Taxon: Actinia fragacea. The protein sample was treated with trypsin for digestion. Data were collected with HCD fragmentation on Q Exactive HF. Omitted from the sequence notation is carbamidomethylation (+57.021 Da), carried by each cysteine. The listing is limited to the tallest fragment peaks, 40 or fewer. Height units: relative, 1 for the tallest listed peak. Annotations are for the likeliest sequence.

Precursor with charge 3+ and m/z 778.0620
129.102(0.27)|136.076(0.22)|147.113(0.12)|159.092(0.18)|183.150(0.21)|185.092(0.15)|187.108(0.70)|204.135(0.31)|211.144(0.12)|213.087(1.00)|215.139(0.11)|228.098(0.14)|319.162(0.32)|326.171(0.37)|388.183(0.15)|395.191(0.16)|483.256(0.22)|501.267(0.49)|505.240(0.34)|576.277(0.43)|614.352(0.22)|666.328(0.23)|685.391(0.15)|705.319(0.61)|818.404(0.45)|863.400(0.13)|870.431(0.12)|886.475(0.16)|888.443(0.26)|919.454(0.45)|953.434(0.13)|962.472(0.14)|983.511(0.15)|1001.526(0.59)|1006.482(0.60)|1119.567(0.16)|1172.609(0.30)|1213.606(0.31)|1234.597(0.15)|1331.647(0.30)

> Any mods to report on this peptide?
No, none to report.

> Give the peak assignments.
129.102 y1-H2O; 147.113 y1; 159.092 immonium W; 183.150 int(LP-CO); 185.092 int(PD-CO); 187.108 y2-NH3; 204.135 y2; 211.144 int(LP); 213.087 int(PD); 215.139 int(TI); 228.098 b3-H2O; 319.162 y3; 326.171 int(LPD); 388.183 b5; 483.256 b6-H2O; 501.267 b6; 505.240 y4; 576.277 y5; 666.328 y12 2+; 705.319 y6; 818.404 y7; 870.431 b10-H2O; 888.443 b10; 919.454 y8; 983.511 b11-H2O; 1001.526 b11; 1006.482 y9; 1119.567 y10; 1213.606 b13; 1234.597 y11; 1331.647 y12

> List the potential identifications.
GSTAALKGDSLPDLSTIEAWDGK (99%)

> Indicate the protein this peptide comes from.
protein disulfide-isomerase (LOC116298807, A0A6P8I3T1, Actinia tenebrosa), residues 390 to 412.

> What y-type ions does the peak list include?
y1, y2, y3, y4, y5, y6, y7, y8, y9, y10, y11 and y12.

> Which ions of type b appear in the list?
b5, b6, b10, b11 and b13.